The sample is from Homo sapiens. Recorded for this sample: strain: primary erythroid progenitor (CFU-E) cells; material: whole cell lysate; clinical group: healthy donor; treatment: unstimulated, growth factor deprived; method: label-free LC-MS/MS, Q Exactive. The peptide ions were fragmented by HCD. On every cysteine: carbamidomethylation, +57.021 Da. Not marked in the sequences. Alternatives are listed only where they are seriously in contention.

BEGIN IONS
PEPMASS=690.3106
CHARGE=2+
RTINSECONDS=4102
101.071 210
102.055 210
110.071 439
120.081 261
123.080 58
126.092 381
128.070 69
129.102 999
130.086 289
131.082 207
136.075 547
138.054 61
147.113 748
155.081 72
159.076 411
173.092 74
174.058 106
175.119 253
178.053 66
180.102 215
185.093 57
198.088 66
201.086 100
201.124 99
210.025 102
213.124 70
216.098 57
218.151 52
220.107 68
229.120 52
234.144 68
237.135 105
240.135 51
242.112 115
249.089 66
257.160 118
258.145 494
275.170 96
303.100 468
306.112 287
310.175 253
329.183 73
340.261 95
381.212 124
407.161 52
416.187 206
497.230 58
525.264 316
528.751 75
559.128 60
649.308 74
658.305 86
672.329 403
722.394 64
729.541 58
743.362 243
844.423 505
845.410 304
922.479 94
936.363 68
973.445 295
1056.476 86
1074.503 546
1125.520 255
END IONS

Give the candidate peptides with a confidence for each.
- TGM(+15.99)TETAFGSAYK - secure

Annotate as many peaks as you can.
147.113 [y1]; 310.175 [y2]; 381.212 [y3]; 525.264 [y5]; 672.329 [y6]; 743.362 [y7]; 844.423 [y8]; 973.445 [y9]; 1074.503 [y10]; 159.076 [b2]; 306.112 [b3]; 407.161 [b4]; 129.102 [y1-H2O]; 130.086 [y1-NH3]; 528.751 [y10-H2O++]; 242.112 [b3-CH4SO]; 131.082 [a2]; 155.081 [int. TA-H2O]; 173.092 [int. TA]; 198.088 [int. GSA-H2O]; 216.098 [int. GSA]; 249.089 [int. M(+15.99)T]; 102.055 [imm(E)]; 120.081 [imm(F)]; 136.075 [imm(Y)]

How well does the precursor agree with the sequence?
Calculated m/z 690.3110 implies an error of -0.6 ppm.

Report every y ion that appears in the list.
y1, y2, y3, y5, y6, y7, y8, y9 and y10.

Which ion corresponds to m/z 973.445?
m/z 973.445: y9, the last 9 residues (ETAFGSAYK), charge 1+.

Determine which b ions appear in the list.
b2, b3 and b4.